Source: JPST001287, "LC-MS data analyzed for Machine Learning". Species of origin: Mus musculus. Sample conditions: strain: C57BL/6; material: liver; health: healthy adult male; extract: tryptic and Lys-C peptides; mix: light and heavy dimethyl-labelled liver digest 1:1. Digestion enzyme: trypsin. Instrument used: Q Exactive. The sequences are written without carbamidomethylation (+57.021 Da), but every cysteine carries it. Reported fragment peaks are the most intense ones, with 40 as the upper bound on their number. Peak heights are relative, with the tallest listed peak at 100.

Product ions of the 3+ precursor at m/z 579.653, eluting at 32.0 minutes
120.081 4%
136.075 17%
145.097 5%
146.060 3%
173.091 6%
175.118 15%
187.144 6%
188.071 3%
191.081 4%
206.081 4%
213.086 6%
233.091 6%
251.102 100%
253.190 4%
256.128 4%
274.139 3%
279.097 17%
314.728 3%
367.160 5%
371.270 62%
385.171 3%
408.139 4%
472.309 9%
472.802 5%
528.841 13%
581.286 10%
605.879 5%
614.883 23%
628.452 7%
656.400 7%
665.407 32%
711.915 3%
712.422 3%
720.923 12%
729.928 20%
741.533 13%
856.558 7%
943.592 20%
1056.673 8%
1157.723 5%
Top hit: DYETATLSDIK[Dimethyl]ALIR - 85%
PTMs: dimethylation on K11
Formula: C77H129N19O26
Bond coverage: 10 of 14
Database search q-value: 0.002
Protein match: Alpha-actinin-4 (Actn4, P57780)
Location: 441-455
Taxon: Mus musculus
Precursor neutral mass: 1735.937 Da
Fragment annotation:
ion	m/z
Imm-Y	136.075
internal TA-CO	145.097
internal TA	173.091
y1	175.118
a2	251.102
internal TAT-H2O	256.128
internal TAT	274.139
b2	279.097
y5 2+	314.728
y6 2+	371.270
b3	408.139
y9 2+	528.841
y11-H2O 2+	605.879
y11 2+	614.883
y5	628.452
y12-H2O 2+	656.400
y12 2+	665.407
y13-H2O 2+	720.923
y13 2+	729.928
y6	741.533
y7	856.558
y8	943.592
y9	1056.673
y10	1157.723